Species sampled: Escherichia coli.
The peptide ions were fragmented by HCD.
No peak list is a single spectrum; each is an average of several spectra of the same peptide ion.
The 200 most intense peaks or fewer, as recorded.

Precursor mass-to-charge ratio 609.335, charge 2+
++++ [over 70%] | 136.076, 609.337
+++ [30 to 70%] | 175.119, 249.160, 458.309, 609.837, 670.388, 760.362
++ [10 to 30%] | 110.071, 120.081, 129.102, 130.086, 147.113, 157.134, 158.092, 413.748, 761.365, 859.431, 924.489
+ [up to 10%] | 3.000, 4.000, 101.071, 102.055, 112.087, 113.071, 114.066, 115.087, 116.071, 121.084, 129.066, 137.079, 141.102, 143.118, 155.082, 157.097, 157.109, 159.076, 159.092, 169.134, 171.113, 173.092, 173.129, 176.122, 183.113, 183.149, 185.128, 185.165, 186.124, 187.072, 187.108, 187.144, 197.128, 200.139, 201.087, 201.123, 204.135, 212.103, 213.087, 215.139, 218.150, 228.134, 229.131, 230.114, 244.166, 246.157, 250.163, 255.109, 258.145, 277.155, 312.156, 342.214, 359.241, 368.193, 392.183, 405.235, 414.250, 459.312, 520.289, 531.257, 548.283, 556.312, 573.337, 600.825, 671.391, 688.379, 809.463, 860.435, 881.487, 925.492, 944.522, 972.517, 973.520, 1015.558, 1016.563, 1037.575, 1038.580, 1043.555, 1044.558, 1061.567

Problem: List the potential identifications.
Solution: YLDRPDVLAR (near certain)

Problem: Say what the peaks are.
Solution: 175.119: y(1); 246.157: y(2); 359.241: y(3); 458.309: y(4); 573.337: y(5); 670.388: y(6); 413.748: y(7) 2+; 277.155: b(2); 392.183: b(3); 548.283: b(4); 760.362: b(6); 859.431: b(7); 972.517: b(8); 1043.555: b(9); 157.109: y(1)-H2O; 158.092: y(1)-NH3; 229.131: y(2)-NH3; 342.214: y(3)-NH3; 556.312: y(5)-NH3; 809.463: y(7)-NH3; 405.235: y(7)-NH3 2+; 924.489: y(8)-NH3; 1037.575: y(9)-NH3; 531.257: b(4)-NH3; 249.160: a(2); 520.289: a(4); 944.522: a(8); 1015.558: a(9); 600.825: p-NH3 2+; 609.337: p 2+; 157.134: int(LA-CO); 185.128: int(LA); 213.087: int(PD); 312.156: int(PDV); 112.087: immonium R-NH3; 136.076: immonium Y; 137.079: immonium Y isotope; 176.122: y(1) isotope; 250.163: a(2) isotope; 414.250: y(7) 2+ isotope; 459.312: y(4) isotope; 609.837: p 2+ isotope; 671.391: y(6) isotope; 761.365: b(6) isotope; 860.435: b(7) isotope; 925.492: y(8)-NH3 isotope; 973.520: b(8) isotope; 1016.563: a(9) isotope; 1038.580: y(9)-NH3 isotope; 1044.558: b(9) isotope